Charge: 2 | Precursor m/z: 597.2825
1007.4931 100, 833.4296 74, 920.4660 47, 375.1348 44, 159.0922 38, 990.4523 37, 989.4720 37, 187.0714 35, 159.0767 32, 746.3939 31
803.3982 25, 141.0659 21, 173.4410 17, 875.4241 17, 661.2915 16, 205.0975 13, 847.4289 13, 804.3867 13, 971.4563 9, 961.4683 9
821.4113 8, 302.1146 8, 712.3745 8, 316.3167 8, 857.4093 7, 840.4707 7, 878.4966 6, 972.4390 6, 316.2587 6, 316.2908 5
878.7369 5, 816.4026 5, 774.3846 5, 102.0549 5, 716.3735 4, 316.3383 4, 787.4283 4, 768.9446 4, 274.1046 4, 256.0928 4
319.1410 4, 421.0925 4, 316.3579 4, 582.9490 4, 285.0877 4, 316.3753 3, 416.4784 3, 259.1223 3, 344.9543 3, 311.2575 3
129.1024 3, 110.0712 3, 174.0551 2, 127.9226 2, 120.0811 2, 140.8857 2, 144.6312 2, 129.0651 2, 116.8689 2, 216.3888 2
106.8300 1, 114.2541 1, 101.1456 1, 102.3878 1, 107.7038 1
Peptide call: GESSSGRITNW (prob. 99%)
PTMs: none
Calculated mass: 1192.5473 Da
Precursor error: +2.7 ppm
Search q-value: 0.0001
Observed mass: 1192.550 Da
Annotated peaks:
- y1, 205.0975
- y2, 319.1410
- y6, 746.3939
- y7, 833.4296
- y8, 920.4660
- y9, 1007.4931
- b2, 187.0714
- b3, 274.1046
- b7, 661.2915
- b8, 774.3846
- b9, 875.4241
- b10, 989.4720
- y2-NH3, 302.1146
- y7-NH3, 816.4026
- b3-H2O, 256.0928
- b9-H2O, 857.4093
- b10-H2O, 971.4563
- b10-NH3, 972.4390
- a2, 159.0767
- a9, 847.4289
- a10, 961.4683
- immonium E, 102.0549
- immonium W, 159.0922

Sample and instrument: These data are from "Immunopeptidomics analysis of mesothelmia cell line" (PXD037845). The sample comes from Homo sapiens. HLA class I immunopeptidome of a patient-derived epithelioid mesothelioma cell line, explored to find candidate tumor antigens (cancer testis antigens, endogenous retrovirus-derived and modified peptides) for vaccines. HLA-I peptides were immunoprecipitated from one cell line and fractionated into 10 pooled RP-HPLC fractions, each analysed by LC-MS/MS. Which protease was used? None; the peptides were measured undigested. What were the spectra measured on? Orbitrap Fusion.